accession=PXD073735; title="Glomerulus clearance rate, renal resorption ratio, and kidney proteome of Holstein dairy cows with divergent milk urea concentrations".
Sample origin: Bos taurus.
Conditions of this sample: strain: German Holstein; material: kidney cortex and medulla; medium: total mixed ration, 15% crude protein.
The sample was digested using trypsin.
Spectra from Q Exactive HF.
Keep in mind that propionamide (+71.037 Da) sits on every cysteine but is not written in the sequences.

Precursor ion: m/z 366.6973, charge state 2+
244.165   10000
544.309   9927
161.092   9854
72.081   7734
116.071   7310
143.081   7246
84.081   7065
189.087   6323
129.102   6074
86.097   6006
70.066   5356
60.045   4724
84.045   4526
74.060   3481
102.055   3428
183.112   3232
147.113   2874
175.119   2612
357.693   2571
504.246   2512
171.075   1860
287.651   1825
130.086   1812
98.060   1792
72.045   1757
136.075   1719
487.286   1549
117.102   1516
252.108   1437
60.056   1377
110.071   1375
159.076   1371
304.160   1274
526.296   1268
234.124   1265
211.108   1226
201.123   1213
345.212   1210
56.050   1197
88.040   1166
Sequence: STGAATPK
P(correct): 0.99
Modifications: none; Monoisotopic mass: 731.3814 Da; Share of listed intensity explained: 60%; Cleavages seen: 5 of 7; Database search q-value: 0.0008
Assigned peaks:
244.165   10000 y2
544.309   9927 y6
161.092   9854 a2
72.081   7734 ?
116.071   7310 ?
143.081   7246 internal AA
84.081   7065 immonium K-17
189.087   6323 b2
129.102   6074 y1-18
86.097   6006 ?
70.066   5356 immonium P
60.045   4724 a1
84.045   4526 ?
74.060   3481 immonium T
102.055   3428 ?
183.112   3232 ?
147.113   2874 y1
175.119   2612 ?
357.693   2571 p-18^2
504.246   2512 ?
171.075   1860 b2-18
287.651   1825 ?
130.086   1812 y1-17
98.060   1792 ?
72.045   1757 ?
136.075   1719 ?
487.286   1549 y5
117.102   1516 ?
252.108   1437 ?
60.056   1377 ?
110.071   1375 ?
159.076   1371 internal TG
304.160   1274 ?
526.296   1268 y6-18
234.124   1265 ?
211.108   1226 ?
201.123   1213 ?
345.212   1210 y3
56.050   1197 ?
88.040   1166 ?